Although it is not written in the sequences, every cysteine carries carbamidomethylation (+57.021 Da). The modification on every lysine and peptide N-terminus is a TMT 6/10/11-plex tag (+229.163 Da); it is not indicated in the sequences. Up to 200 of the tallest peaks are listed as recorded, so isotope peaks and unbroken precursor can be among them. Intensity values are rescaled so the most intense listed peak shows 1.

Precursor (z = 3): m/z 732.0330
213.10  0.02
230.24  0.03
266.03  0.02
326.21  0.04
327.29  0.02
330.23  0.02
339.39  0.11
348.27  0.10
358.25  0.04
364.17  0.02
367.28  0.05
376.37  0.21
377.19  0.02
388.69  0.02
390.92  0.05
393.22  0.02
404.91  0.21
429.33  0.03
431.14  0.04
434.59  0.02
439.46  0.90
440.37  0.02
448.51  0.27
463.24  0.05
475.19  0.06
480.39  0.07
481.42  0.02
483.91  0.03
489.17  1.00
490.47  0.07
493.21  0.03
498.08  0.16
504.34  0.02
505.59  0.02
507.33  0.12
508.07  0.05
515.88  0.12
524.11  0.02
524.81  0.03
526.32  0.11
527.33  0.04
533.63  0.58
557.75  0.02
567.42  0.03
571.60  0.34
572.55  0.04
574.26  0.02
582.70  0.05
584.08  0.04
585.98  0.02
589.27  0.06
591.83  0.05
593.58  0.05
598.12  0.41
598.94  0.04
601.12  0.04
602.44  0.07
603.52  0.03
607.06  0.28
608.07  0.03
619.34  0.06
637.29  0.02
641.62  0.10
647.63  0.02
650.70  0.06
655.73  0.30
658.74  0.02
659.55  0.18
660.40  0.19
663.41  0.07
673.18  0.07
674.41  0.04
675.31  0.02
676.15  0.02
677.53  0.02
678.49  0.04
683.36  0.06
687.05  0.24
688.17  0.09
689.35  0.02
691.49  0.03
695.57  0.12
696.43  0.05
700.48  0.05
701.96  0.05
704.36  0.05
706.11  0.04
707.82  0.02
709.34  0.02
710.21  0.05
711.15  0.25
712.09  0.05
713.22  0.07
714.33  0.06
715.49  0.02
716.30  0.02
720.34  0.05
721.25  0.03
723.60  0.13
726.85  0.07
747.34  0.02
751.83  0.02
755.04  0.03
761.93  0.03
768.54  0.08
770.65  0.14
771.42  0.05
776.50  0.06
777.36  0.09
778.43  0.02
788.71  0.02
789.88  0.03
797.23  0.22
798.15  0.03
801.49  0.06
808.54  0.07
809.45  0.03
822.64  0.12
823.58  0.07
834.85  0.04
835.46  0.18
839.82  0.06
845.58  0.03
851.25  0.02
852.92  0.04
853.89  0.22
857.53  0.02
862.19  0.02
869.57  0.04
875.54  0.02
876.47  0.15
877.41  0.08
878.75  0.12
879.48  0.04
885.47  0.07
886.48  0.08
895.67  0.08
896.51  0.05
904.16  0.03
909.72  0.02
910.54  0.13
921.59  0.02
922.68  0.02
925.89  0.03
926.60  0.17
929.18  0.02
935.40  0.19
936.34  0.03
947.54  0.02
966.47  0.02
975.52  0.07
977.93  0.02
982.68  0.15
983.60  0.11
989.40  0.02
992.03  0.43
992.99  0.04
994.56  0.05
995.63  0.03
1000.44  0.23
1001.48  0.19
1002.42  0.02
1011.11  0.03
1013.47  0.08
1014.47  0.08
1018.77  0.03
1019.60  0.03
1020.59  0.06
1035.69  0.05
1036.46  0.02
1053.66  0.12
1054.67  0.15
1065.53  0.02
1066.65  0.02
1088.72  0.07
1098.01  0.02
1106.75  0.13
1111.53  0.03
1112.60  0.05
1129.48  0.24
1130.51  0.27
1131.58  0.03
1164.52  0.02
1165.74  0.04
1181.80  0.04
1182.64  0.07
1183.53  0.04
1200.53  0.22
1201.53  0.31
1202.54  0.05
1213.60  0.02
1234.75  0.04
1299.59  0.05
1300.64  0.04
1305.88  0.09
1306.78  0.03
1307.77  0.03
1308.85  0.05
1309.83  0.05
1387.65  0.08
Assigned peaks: 213.10 (y2) | 326.21 (y3) | 439.46 (y4) | 526.32 (y5) | 885.47 (y8) | 1000.44 (y9) | 1129.48 (y10) | 1200.53 (y11) | 1299.59 (y12) | 367.28 (b1) | 480.39 (b2) | 567.42 (b3) | 695.57 (b4) | 348.27 (b4²⁺) | 808.54 (b5) | 404.91 (b5²⁺) | 448.51 (b6²⁺) | 994.56 (b7) | 498.08 (b7²⁺) | 533.63 (b8²⁺) | 598.12 (b9²⁺) | 655.73 (b10²⁺) | 770.65 (b12²⁺) | 878.75 (b14²⁺) | 935.40 (b15²⁺) | 982.68 (b16-H2O²⁺) | 440.37 (y4+i) | 481.42 (b2+i) | 527.33 (y5+i) | 696.43 (b4+i) | 809.45 (b5+i) | 995.63 (b7+i) | 1300.64 (y12+i)
Call: HISQISVAEDDDESLLGH
How sure: 99%
Close rivals: none close
Molecular formula: C90[13C]4H149N24[15N]O35 | Error: +0.9 ppm | Backbone bonds with an ion: 15 of 17 | Measured neutral mass: 2193.077 Da

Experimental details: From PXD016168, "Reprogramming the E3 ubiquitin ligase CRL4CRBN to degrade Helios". Sample species: Homo sapiens. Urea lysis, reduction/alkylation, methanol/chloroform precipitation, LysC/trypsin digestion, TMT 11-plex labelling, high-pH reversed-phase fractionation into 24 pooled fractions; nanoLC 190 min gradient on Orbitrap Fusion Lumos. Sample conditions: run type: fraction series; strain: Jurkat; material: cells; health: T-cell acute lymphoblastic leukemia cell line; time: 4 hours; tmt channels: vehicle (DMSO) x3, ALV1 1 µM, ALV2 1 µM; fraction: 10. For digestion, trypsin was used. Spectra from Orbitrap Fusion Lumos, fragmentation method CID. Fragment tolerance: 0.5 m/z.